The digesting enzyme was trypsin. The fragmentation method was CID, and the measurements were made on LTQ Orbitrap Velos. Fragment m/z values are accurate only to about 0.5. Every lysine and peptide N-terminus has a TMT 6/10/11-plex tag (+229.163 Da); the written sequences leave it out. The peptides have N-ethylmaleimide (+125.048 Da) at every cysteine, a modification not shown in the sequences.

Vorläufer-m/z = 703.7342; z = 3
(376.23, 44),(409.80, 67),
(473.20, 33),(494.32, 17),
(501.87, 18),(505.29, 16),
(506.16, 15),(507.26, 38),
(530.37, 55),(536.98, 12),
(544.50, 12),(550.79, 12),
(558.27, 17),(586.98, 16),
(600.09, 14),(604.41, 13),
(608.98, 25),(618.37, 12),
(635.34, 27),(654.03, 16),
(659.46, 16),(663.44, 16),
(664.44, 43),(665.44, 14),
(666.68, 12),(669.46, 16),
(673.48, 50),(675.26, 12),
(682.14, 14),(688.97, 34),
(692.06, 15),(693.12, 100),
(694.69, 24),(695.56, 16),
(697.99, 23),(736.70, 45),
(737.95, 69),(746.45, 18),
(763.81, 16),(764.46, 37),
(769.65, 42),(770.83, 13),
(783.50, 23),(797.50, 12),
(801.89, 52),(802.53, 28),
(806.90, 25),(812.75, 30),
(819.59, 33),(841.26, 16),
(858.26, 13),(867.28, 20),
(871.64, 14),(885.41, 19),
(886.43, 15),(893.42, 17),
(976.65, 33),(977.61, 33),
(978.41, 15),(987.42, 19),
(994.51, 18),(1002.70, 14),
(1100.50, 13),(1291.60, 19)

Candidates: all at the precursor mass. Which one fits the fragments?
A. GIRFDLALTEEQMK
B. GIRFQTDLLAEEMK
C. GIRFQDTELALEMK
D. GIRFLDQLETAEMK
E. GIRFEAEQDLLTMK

A, namely GIRFDLALTEEQMK. Matched ions (b and y): 16 for A, 4 for B, 4 for C, 6 for D and 5 for E.

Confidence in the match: very strong
Peaks accounted for: 376.23 = y1 | 507.26 = y2 | 635.34 = y3 | 764.46 = y4 | 893.42 = y5 | 994.51 = y6 | 1291.60 = y9 | 409.80 = b5^2 | 1002.70 = b7 | 501.87 = b7^2 | 558.27 = b8^2 | 608.98 = b9^2 | 673.48 = b10^2 | 737.95 = b11^2 | 801.89 = b12^2 | 618.37 = y3-17 | 746.45 = y4-18 | 664.44 = b10-18^2 | 697.99 = precursor-18^3